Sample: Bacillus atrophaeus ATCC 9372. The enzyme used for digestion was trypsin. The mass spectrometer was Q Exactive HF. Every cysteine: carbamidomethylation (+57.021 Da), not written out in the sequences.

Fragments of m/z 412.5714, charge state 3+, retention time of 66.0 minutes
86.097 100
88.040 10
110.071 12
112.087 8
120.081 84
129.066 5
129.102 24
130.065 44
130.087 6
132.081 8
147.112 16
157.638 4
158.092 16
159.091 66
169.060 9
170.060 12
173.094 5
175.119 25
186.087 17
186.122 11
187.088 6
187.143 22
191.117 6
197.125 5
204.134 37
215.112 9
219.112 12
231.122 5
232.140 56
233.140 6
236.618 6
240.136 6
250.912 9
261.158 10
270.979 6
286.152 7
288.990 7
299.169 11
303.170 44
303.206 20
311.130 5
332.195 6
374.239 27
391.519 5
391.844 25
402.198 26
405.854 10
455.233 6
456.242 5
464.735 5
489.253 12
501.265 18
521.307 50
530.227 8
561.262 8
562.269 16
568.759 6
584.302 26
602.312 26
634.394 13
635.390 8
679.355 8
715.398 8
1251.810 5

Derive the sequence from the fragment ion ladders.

The 3+ precursor ion, m/z 412.5714, has neutral mass 1234.692 Da.

Series: y; read from: C-terminus; start: water plus a proton (19.018):
y1 147.112: +128.094 = K
y2 204.134: +57.022 = G
y3 303.206: +99.072 = V
y4 374.239: +71.033 = A
y5 521.307: +147.068 = F
y6 634.394: +113.087 = L/I
From the last y ion to the whole peptide (MH+): 601.31 = a gap (residues unknown)

b series from the N-terminal end, starting value H+ (1.007):
b2 186.122: +185.115 = a mass that would fit G + K
b4 402.198: +216.076 = a mass that would fit D + T, or E + S
b5 501.265: +99.067 = V
b6 602.312: +101.047 = T
b7 715.398: +113.086 = L/I

These steps get as far as [gap 185.115][gap 216.076]VTLFAVGK, leaving the gaps open. L is written for L/I.

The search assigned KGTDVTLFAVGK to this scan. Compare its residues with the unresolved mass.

KG accounts for the 185.115 gap (calc. 185.116).
TD accounts for the 216.076 gap (calc. 216.075).
Its calculated mass is 1234.692 Da, and the precursor gives 1234.692.

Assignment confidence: almost certain
Fragment assignments:
147.112,y1
204.134,y2
303.206,y3
374.239,y4
521.307,y5
261.158,y5^2
634.394,y6
186.122,b2
402.198,b4
501.265,b5
602.312,b6
715.398,b7
129.102,y1-H2O
130.087,y1-NH3
584.302,b6-H2O
191.117,internal FA-CO
219.112,internal FA
332.195,internal LFA
86.097,L/I immonium
88.040,D immonium
120.081,F immonium